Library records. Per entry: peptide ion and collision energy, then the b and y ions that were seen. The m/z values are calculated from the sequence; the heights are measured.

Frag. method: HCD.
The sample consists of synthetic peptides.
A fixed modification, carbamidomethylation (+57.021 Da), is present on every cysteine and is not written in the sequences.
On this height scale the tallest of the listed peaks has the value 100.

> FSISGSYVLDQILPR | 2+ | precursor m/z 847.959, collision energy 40
175.119 25 y1
235.108 32 b2
272.172 68 y2
385.256 27 y3
435.224 2 b4
498.340 11 y4
626.398 100 y5
741.425 32 y6
854.509 58 y7
953.578 41 y8
1116.641 30 y9
1203.673 18 y10
1260.695 39 y11
1347.727 63 y12
1460.811 5 y13
1547.843 2 y14

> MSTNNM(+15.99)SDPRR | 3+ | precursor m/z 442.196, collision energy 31
175.119 28 y1
214.640 100 y3^2
219.080 11 b2
315.670 1 y5^2
389.187 3 y6^2
428.273 90 y3
446.209 7 y7^2
503.230 15 y8^2
553.754 34 y9^2
597.270 72 y10^2
630.332 1 y5

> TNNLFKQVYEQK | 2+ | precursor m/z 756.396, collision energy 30
147.113 17 y1
216.098 100 b2
275.171 21 y2
404.214 19 y3
567.277 43 y4
648.851 19 y10^2
666.346 27 y5
705.872 4 y11^2
718.388 9 b6
794.404 50 y6
846.447 6 b7
922.499 4 y7
945.515 8 b8
1108.579 4 b9
1296.695 18 y10

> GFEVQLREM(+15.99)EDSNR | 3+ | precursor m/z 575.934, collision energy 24
205.097 32 b2
334.140 22 b3
376.194 4 y3
433.208 7 b4
491.221 2 y4
526.725 20 y8^2
561.267 3 b5
583.267 35 y9^2
620.263 3 y5
647.296 65 y10^2
674.351 2 b6
696.830 80 y11^2
761.352 100 y12^2
896.341 3 y7

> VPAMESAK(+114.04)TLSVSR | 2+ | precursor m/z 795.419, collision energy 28
175.119 9 y1
197.128 11 b2
262.151 10 y2
268.166 10 b3
399.206 7 b4
448.251 16 y4
528.249 13 b5
561.336 4 y5
661.840 9 y11^2
662.383 17 y6
745.885 100 y13^2
904.521 18 y7
928.456 10 b8
975.558 12 y8
1029.503 7 b9
1062.590 49 y9
1142.587 5 b10
1191.633 37 y10
1322.673 14 y11
1328.688 5 b12
1393.710 23 y12

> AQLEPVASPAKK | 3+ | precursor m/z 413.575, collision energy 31
147.113 15 y1
200.103 46 b2
222.152 17 y4^2
265.668 9 y5^2
275.208 14 y2
301.187 2 y6^2
313.187 13 b3
346.245 7 y3
350.721 3 y7^2
399.248 100 y8^2
442.230 22 b4
443.298 59 y4
520.311 2 y10^2
530.330 38 y5
539.282 15 b5
584.340 3 y11^2
601.367 85 y6
638.351 10 b6
700.435 19 y7
709.388 4 b7
797.488 52 y8
926.531 2 y9

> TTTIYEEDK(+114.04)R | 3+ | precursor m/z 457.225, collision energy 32
175.119 9 y1
203.103 27 b2
304.150 3 b3
417.257 49 y2
477.220 6 y6^2
532.284 41 y3
533.762 4 y7^2
661.326 61 y4
790.369 56 y5
953.432 100 y6
1066.516 4 y7

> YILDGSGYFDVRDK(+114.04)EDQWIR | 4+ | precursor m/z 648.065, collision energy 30
175.119 9 y1
277.155 48 b2
288.203 4 y2
390.239 4 b3
474.282 8 y3
486.920 2 y10^3
505.266 3 b4
544.778 1 y7^2
562.287 1 b5
574.285 5 y12^3
602.341 21 y4
628.639 3 y13^3
647.646 3 y14^3
676.657 2 y15^3
680.342 9 y9^2
695.664 5 y16^3
706.341 4 b7
717.368 8 y5
729.876 68 y10^2
734.007 4 y17^3
771.701 5 y18^3
787.390 60 y11^2
846.410 3 y6
860.924 100 y12^2
869.404 2 b8
942.455 29 y13^2
970.966 65 y14^2
1014.482 21 y15^2
1042.993 67 y16^2
1088.548 3 y7
1100.506 61 y17^2
1157.048 1 y18^2